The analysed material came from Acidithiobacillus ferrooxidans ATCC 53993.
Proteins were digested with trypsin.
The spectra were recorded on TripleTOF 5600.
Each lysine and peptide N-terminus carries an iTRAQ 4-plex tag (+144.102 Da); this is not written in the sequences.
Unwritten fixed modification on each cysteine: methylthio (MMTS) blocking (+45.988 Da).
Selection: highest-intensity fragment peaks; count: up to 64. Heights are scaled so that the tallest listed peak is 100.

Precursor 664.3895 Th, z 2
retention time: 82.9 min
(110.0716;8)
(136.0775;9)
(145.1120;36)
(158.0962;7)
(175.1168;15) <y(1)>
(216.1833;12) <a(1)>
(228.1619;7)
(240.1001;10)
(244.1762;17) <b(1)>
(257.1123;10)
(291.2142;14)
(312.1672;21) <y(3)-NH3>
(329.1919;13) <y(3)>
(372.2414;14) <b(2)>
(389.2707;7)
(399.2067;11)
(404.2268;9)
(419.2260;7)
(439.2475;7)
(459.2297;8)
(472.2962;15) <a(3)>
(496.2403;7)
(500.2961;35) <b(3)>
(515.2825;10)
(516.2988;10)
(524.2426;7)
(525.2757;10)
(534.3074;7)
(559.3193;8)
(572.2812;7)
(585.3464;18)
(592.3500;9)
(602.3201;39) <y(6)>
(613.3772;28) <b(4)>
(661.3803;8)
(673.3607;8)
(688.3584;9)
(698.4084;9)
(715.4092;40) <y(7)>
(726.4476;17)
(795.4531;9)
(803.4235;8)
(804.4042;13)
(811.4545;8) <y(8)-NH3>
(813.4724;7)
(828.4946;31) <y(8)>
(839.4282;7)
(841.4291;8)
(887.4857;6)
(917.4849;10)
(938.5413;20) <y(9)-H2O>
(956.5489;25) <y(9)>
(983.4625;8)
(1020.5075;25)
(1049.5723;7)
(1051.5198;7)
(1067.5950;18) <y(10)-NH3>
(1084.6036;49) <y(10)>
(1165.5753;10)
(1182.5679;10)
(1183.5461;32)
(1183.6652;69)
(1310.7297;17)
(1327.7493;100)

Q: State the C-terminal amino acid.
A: Arginine, symbol R.

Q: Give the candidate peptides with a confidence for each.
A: VQQLLSVSPGR
Match probability: 0.99

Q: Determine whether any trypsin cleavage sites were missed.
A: No missed cleavages.